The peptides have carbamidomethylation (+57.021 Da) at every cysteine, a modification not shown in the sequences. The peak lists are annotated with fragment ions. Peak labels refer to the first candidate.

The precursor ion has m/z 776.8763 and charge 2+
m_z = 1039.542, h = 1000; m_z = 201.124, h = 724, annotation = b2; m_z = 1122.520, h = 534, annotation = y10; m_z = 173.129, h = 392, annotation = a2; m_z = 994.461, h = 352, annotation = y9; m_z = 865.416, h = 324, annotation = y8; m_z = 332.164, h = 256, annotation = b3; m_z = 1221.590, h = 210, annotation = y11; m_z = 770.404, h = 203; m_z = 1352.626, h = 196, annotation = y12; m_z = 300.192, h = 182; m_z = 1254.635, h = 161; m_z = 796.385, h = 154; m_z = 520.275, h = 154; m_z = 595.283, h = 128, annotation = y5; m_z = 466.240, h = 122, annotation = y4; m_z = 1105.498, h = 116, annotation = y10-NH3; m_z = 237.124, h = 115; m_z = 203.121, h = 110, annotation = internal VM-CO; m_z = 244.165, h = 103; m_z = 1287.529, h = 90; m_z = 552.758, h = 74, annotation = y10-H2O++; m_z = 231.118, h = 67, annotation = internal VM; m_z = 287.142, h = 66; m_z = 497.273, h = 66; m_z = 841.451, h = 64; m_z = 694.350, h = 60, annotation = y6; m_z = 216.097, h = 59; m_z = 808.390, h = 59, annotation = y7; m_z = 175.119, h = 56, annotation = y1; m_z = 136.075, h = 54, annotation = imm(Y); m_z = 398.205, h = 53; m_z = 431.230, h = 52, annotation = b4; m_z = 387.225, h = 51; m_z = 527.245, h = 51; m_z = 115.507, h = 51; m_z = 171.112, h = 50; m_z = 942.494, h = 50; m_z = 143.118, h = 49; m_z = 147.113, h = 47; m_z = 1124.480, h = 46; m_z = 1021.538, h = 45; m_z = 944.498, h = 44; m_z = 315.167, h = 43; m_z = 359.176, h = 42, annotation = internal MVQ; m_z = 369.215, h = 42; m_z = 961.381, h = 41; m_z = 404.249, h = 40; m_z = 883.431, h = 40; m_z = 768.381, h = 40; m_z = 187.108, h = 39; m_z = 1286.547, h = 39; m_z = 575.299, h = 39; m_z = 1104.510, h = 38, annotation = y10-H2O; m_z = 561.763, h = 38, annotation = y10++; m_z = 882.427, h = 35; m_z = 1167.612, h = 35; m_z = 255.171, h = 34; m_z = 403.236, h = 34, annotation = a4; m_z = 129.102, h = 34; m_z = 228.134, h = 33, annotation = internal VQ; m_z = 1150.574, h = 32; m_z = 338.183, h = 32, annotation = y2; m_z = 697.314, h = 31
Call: TVMVQEGNVEGAYR
Chance of being right: 0.99
PTMs: none
Formula: C65H105N19O23S
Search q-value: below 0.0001
Protein's organism: Mus musculus
Neutral mass: 1551.738 Da
Probable co-eluting peptide: SLVSQPTAPNSEVPK (2+, m/z 777.42): 147.11: y1; 244.17: y2; 300.19: b3; 387.23: b4; 770.40: y7; 942.49: y9; 1039.54: y10; 1254.64: y12

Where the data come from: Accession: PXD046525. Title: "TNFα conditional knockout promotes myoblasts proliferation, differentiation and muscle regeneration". Sample from Mus musculus. Sample details: material: primary myoblasts; genotype: floxed control (Tnf flox); time: 2 days differentiation; extract: cytoplasmic protein fraction. The protein sample was treated with trypsin for digestion. Acquisition details: instrument Orbitrap Exploris 480, fragmentation HCD.